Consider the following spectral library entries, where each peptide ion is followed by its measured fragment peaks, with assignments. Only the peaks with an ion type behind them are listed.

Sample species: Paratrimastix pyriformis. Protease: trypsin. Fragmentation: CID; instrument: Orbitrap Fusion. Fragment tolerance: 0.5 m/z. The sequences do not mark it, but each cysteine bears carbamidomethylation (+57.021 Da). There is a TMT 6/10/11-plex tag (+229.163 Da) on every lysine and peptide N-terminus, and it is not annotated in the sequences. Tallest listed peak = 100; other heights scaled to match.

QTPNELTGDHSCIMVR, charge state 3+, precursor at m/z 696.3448
[358.19,17] b(1)
[405.27,18] y(3)
[451.79,56] y(7)(2+)
[459.26,35] b(2)
[500.36,10] y(4)-H2O or y(8)-H2O(2+)
[509.15,10] y(8)(2+)
[518.29,11] y(4)
[588.38,51] y(10)(2+)
[644.82,39] y(11)(2+)
[661.98,45] b(10)(2+)
[670.31,35] b(4)
[671.44,12] b(4)+i
[678.37,52] y(5)
[690.40,94] parent-H2O(3+)
[765.30,96] y(6)
[776.59,14] b(12)-H2O(2+)
[785.40,15] b(12)(2+)
[799.62,100] b(5)
[814.97,15] y(14)(2+)
[841.88,30] b(13)(2+)
[865.43,14] y(15)(2+)
[884.61,11] a(6) or y(7)-H2O
[902.40,38] y(7)
[903.39,10] y(7)+i
[907.54,36] b(14)(2+)
[912.66,41] b(6)
[947.98,15] b(15)-H2O(2+)
[1013.58,25] b(7)
[1017.50,14] y(8)
[1074.57,55] y(9)
[1075.65,10] y(9)+i
[1175.61,36] y(10)
[1176.67,10] y(10)+i
[1185.68,64] b(9)
[1186.69,15] b(9)+i
Match confidence: 0.99

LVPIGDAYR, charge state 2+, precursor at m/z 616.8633
[175.26,3] y(1)
[315.30,14] a(1)
[321.26,4] y(2)-NH3
[343.32,47] b(1)
[392.25,3] y(3)-NH3
[409.28,100] y(3)
[410.20,5] y(3)+i
[414.40,14] a(2)
[442.37,82] b(2)
[443.30,3] b(2)+i
[564.27,3] y(5)-NH3
[581.30,4] y(5)
[607.86,14] parent-H2O(2+)
[652.42,9] b(4)
[709.44,4] b(5)
[774.38,4] y(7)-NH3
[791.44,96] y(7)
[824.51,93] b(6)
[825.66,5] b(6)+i
[890.54,35] y(8)
[895.60,15] b(7)
[1058.78,12] b(8)
Match confidence: 0.99

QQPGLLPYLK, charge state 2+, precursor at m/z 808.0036
[330.26,8] a(1)
[358.24,28] b(1)
[376.31,18] y(1)
[458.29,12] a(2)
[486.29,54] b(2)
[487.31,3] b(2)+i
[489.32,11] y(2)
[640.44,5] b(4)
[652.39,3] y(3)
[725.50,10] a(5)
[749.57,98] y(4)
[753.45,28] b(5)
[838.59,6] a(6)
[849.58,2] b(6)-NH3
[862.56,21] y(5)
[866.61,53] b(6)
[975.64,4] y(6)
[1032.69,7] y(7)
[1126.75,7] b(8)
[1129.89,100] y(8)
[1239.85,14] b(9)
[1240.94,12] b(9)+i
[1257.95,12] y(9)
Match confidence: 0.99

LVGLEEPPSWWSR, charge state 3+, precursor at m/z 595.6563
[371.29,5] b(5)(2+)
[435.77,7] b(6)(2+)
[448.20,5] y(3)
[458.33,100] y(7)(2+)
[484.24,3] b(7)(2+)
[499.41,5] b(3)
[522.89,5] y(8)(2+)
[578.36,6] y(9)-H2O(2+)
[612.42,11] b(4)
[613.46,1] b(4)+i
[660.46,3] b(10)-H2O(2+)
[741.53,12] b(5)
[818.38,10] y(6)
[870.64,51] b(6)
[915.65,22] y(7)
[1044.53,1] y(8)
Match confidence: 0.99

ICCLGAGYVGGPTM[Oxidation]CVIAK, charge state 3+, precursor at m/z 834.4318
[376.35,27] y(1)
[447.34,45] y(2)
[448.30,10] y(2)+i
[560.38,57] y(3)
[561.45,12] y(3)+i
[583.01,50] y(8)(2+)
[611.56,61] y(9)(2+)
[640.25,100] y(10)(2+)
[659.43,15] y(4)
[663.35,6] b(3)
[669.50,10] b(11)(2+)
[689.61,34] y(11)(2+)
[776.39,12] b(4)
[777.45,4] b(4)+i
[799.57,16] y(13)(2+)
[819.49,21] y(5)
[820.57,7] y(5)+i
[904.45,19] b(6)
[905.45,7] b(6)+i
[961.54,22] b(7)
[962.54,16] b(7)+i
[966.53,5] y(6)
[971.81,18] b(16)(2+)
[1019.28,5] b(17)-H2O(2+)
[1028.37,27] b(17)(2+)
[1063.90,18] b(18)(2+)
[1124.62,28] b(8)
[1125.78,23] b(8)+i
[1164.71,11] y(8)
[1165.79,10] y(8)+i
[1221.77,7] y(9)
[1223.79,56] b(9)
[1224.76,50] b(9)+i
[1278.82,23] y(10)
[1279.77,23] y(10)+i
[1280.76,25] b(10)
[1281.75,24] b(10)+i
[1337.78,20] b(11)
[1338.76,18] b(11)+i
Match confidence: 0.99